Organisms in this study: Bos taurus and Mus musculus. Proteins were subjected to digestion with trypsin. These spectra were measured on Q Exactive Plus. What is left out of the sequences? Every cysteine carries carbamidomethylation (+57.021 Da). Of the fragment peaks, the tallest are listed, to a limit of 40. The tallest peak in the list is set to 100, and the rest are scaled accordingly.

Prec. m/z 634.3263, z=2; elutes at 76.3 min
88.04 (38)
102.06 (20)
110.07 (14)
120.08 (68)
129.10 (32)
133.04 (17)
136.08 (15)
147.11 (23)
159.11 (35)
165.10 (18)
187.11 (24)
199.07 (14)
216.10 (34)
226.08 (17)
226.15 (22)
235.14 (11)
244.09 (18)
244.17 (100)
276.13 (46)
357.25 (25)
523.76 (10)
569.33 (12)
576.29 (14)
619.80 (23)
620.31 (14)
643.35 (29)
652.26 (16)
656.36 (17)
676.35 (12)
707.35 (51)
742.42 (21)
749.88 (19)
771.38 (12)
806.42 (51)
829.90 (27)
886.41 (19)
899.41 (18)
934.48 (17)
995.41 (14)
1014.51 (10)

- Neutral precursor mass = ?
  Result 1266.638 Da; calc: (m/z − 1.00728) × 2.

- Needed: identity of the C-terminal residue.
  Arginine, R.

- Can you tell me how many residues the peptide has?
  The peptide is 11 residues long.

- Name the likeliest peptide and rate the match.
  SVFQVSQM(+15.99)VAR
How sure: 0.99

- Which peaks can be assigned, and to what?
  [(120.08, "imm(F)"), (707.35, "y6"), (806.42, "y7"), (159.11, "a2"), (643.35, "y6-CH4SO"), (187.11, "b2"), (742.42, "y7-CH4SO"), (934.48, "y8"), (620.31, "y5")]